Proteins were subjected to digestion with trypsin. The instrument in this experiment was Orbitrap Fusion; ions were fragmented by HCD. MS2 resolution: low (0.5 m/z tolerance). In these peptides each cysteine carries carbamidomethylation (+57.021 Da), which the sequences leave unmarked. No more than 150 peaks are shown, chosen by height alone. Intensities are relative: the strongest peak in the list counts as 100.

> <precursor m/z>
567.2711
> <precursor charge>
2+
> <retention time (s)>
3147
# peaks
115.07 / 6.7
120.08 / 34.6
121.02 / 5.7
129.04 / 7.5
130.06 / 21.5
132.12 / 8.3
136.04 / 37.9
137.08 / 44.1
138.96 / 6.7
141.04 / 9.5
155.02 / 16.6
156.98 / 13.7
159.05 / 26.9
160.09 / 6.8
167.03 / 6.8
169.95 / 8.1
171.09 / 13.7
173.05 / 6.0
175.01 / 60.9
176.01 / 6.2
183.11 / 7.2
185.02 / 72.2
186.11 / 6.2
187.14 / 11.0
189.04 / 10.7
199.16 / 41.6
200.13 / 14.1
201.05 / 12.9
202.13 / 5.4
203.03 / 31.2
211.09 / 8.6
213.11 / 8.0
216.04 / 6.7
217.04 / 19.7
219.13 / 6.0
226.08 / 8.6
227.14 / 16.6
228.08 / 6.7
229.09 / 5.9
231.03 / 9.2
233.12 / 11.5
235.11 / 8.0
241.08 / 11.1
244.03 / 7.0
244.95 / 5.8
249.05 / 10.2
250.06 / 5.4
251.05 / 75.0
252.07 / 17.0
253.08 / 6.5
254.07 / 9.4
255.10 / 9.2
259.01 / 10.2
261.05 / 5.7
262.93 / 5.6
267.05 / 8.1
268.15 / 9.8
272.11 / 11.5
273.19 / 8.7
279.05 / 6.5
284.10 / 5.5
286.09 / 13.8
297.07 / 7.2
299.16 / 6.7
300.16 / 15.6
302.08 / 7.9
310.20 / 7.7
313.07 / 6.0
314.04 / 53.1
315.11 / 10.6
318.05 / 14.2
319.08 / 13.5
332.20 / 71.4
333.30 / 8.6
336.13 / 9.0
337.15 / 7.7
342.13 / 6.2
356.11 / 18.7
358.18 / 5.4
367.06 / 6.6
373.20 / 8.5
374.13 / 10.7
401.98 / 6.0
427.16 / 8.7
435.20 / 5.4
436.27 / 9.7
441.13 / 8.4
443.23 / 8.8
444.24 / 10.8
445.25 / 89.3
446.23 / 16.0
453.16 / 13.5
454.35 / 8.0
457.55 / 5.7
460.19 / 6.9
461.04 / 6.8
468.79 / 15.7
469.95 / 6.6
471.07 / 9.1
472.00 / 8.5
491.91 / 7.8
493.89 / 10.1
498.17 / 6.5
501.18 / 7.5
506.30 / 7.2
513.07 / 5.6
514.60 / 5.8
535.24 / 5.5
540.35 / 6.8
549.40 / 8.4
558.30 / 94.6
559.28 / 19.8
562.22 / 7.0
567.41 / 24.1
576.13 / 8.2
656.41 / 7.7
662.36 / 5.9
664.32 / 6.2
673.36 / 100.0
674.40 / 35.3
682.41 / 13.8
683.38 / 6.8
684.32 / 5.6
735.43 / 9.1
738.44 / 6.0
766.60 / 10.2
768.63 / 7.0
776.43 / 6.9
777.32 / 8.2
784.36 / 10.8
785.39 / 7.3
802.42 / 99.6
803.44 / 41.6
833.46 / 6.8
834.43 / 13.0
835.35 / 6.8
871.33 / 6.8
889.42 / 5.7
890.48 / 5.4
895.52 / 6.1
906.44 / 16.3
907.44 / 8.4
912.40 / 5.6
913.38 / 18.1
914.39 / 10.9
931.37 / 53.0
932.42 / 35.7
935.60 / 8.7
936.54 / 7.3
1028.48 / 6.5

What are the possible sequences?
DSEEDILFR(+10.01) 99%

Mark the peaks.
673.36 y5
802.42 y6
445.25 y3
185.02 y1 or b2-H2O
332.20 y2
175.01 a2
314.04 b3-H2O
931.37 y7
803.44 y6 iso1
932.42 y7 iso1
674.40 y5 iso1
120.08 imm. F
203.03 b2
446.23 y3 iso1
784.36 y6-H2O or b7-H2O
576.13 b5
540.35 y4-H2O

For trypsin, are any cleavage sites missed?
There are none.